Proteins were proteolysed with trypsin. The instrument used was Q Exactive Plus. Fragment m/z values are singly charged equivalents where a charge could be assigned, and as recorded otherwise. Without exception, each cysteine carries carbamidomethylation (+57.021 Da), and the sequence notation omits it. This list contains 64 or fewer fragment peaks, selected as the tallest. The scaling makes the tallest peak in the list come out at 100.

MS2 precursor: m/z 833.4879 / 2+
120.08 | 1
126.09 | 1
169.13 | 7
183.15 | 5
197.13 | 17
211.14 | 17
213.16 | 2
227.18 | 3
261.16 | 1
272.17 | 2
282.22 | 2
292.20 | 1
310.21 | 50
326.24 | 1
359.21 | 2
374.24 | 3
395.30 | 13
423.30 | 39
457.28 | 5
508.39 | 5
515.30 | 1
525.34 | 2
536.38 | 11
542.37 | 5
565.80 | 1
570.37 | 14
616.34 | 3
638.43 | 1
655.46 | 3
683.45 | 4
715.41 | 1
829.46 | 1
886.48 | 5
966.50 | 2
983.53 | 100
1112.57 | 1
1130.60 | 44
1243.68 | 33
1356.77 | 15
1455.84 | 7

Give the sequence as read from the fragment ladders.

The precursor at m/z 833.4879, charge 2+, has a neutral mass of 1664.961 Da.

Here is the y series, read from the C-terminus and starting from water plus a proton (19.018):
y2 272.17: +253.15 = maybe P + R; order not shown
y3 359.21: +87.04 = S
y(n) 515.30: +156.09 = maybe R, or G + V; order not shown
y(n) 616.34: +101.04 = T
y(n) 715.41: +99.07 = V
y(n) 829.46: +114.05 = N
y(n) 886.48: +57.02 = G
y(n) 983.53: +97.05 = P
y(n) 1130.60: +147.07 = F
y(n) 1243.68: +113.08 = L/I
y(n) 1356.77: +113.09 = L/I
y(n) 1455.84: +99.07 = V
The whole peptide (MH+) lies 210.13 above the last y ion, matching maybe L/I + P; order not shown

The b ions, taken from the N-terminus, build up from a proton (1.007):
b2 211.14: +210.13 = maybe L/I + P; order not shown
b3 310.21: +99.07 = V
b4 423.30: +113.09 = L/I
b5 536.38: +113.08 = L/I
b6 683.45: +147.07 = F

Combined: <210.13>VLLFPGNVT<156.09>S<253.15>. These steps give only the mass of each gap. I and L are not distinguished.

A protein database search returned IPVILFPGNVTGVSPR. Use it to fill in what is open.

210.13 = IP (calculated 210.137)
156.09 = GV (calculated 156.090)
253.15 = PR (calculated 253.154)
The peptide's calculated mass is 1664.961 Da.

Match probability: 0.99
Fragment assignments:
y2: 272.17
y3: 359.21
y5: 515.30
y6: 616.34
y7: 715.41
y8: 829.46
y9: 886.48
y10: 983.53
y11: 1130.60
y11++: 565.80
y12: 1243.68
y13: 1356.77
y14: 1455.84
b2: 211.14
b3: 310.21
b4: 423.30
b5: 536.38
b6: 683.45
y10-NH3: 966.50
b3-H2O: 292.20
a2: 183.15
a3: 282.22
a4: 395.30
a5: 508.39
a6: 655.46
internal-PV-CO: 169.13
internal-PV: 197.13
internal-VI: 213.16
internal-IL: 227.18
internal-LF: 261.16
internal-VIL: 326.24
internal-ILF: 374.24
internal-PVILF: 570.37
imm. F: 120.08